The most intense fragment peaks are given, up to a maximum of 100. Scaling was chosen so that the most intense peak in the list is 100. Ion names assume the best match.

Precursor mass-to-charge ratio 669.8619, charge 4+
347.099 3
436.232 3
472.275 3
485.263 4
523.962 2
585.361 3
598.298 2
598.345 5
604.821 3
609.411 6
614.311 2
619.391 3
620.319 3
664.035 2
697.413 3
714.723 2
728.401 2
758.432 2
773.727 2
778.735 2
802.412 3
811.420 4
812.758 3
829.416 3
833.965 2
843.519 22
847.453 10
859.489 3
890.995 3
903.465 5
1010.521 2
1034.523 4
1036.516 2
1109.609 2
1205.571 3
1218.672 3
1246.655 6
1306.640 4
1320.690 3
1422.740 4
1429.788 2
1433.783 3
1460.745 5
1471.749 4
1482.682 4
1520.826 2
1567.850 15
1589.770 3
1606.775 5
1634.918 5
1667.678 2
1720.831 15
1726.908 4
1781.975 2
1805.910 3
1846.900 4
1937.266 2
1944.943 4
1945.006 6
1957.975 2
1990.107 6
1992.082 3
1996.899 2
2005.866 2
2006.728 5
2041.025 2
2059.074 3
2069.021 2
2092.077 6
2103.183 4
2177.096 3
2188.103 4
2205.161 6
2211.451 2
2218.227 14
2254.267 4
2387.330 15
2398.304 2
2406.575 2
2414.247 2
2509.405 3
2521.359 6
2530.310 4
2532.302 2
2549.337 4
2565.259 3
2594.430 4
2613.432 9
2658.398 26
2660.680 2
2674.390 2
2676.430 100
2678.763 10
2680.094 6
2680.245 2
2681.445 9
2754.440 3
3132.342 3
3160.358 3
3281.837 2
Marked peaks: {"472.275": "b4", "485.263": "int IPHH", "585.361": "b5", "598.345": "int PHHII", "609.411": "y5", "697.413": "int PHHIIV", "778.735": "y19+++", "833.965": "y14++", "843.519": "y7", "847.453": "b7", "1010.521": "b8", "1034.523": "b17++", "1246.655": "b10", "1567.850": "y13", "1589.770": "b13-NH3", "1606.775": "b13", "1720.831": "b14", "1945.006": "y16", "2092.077": "y17", "2205.161": "y18", "2414.247": "b20-NH3", "2530.310": "b21", "2676.430": "precursor"}
Match: KLTEIFDYVHNVM(ox)NIPHHIIVK
Estimated confidence: 0.99
Chemical formula: C124H194N32O32S
Explained intensity: 44%
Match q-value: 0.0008
Neutral mass: 2675.418 Da
Order not fixed by the main ion series: K1-T3, N11-M13, P16-H17, H18-V21

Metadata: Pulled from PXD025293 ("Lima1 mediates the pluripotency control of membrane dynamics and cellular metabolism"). Sample origin: Mus musculus. Sample conditions: treatment: proximity-dependent biotinylation of Lima1 interactors; extract: anti-biotin antibody enrichment of biotinylated peptides. Digestion of the proteins employed trypsin. Analysis was carried out on timsTOF Pro. Charge deconvolution was applied to those fragments whose charge was readable.